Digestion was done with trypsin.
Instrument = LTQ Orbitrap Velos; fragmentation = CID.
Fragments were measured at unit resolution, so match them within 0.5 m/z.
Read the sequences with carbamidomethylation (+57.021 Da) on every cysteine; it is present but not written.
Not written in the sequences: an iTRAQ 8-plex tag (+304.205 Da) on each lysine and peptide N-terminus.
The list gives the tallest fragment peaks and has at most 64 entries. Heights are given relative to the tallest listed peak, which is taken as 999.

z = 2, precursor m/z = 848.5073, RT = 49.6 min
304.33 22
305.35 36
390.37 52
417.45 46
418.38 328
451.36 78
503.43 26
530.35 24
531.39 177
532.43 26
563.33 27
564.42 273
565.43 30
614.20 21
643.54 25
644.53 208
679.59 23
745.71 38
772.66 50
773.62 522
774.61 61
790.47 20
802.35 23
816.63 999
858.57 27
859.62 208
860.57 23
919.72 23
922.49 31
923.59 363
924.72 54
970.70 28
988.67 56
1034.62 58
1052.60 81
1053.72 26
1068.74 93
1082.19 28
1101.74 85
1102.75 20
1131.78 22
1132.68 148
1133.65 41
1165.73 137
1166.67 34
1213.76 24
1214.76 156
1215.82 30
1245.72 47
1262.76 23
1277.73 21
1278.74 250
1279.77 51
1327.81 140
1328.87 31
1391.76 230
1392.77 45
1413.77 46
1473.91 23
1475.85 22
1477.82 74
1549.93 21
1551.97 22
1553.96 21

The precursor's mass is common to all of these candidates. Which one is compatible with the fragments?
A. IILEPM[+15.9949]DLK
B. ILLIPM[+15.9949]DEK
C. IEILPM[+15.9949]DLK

The answer is A, IILEPM[+15.9949]DLK.

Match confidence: 0.99
Interpreted peaks: 451.36 = y_1; 564.42 = y_2; 679.59 = y_3; 923.59 = y_5; 1052.60 = y_6; 1165.73 = y_7; 1278.74 = y_8; 418.38 = b_1; 531.39 = b_2; 644.53 = b_3; 773.62 = b_4; 1132.68 = b_7; 1245.72 = b_8; 1034.62 = y_6-H2O; 390.37 = a_1; 503.43 = a_2; 532.43 = b_2 isotope; 565.43 = y_2 isotope; 774.61 = b_4 isotope; 924.72 = y_5 isotope; 1053.72 = y_6 isotope; 1133.65 = b_7 isotope; 1166.67 = y_7 isotope; 1279.77 = y_8 isotope